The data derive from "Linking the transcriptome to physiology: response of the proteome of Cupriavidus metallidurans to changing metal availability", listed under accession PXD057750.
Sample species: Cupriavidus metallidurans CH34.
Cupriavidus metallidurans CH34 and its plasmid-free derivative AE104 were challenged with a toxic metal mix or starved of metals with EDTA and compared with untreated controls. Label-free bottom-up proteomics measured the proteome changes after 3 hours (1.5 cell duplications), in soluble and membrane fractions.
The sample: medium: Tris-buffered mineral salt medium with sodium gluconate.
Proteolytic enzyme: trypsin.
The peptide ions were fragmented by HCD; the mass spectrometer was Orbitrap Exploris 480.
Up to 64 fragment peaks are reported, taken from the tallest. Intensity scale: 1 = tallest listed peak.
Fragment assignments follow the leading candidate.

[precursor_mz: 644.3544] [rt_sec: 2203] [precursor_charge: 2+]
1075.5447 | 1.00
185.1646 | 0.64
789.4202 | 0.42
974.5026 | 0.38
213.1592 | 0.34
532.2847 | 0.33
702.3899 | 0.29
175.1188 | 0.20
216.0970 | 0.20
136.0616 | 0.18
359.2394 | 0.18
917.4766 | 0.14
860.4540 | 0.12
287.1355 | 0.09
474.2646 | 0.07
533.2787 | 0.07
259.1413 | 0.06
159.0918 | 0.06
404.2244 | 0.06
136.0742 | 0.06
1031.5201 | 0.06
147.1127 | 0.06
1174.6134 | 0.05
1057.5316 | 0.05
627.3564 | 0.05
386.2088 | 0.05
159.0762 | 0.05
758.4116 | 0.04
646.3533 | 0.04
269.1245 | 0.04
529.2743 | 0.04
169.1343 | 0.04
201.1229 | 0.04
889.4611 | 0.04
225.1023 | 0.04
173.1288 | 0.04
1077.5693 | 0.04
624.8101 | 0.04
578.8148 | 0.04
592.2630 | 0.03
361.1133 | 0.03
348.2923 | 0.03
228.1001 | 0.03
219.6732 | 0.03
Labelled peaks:
- y(1) +R, 175.1188
- y(4) +GTA, 404.2244
- y(6) +GA, 532.2847
- y(8) +GL, 702.3899
- y(9) +S, 789.4202
- y(10) +A, 860.4540
- y(11) +G, 917.4766
- y(12) +G, 974.5026
- y(13) +T, 1075.5447
- y(14) +V, 1174.6134
- b(2) +IV, 213.1592
- y(4)-H2O, 386.2088
- y(7)-H2O, 627.3564
- y(13)-H2O, 1057.5316
- y(13)-H2O++, 529.2743
- a(2), 185.1646
- int. TG, 159.0762
- int. VT-CO, 173.1288
- int. VT, 201.1229
- int. TGG, 216.0970
- int. TGGA, 287.1355
Possible peptides:
1. IVTGGASGLGAGTAR: 99%
Precursor error: -0.0 ppm
Explained intensity: 78%
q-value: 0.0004
Neutral mass: 1286.694 Da
Cleavage: one end was not made by the enzyme
Order taken from the database: G8-L9, G10-A11, G12-A14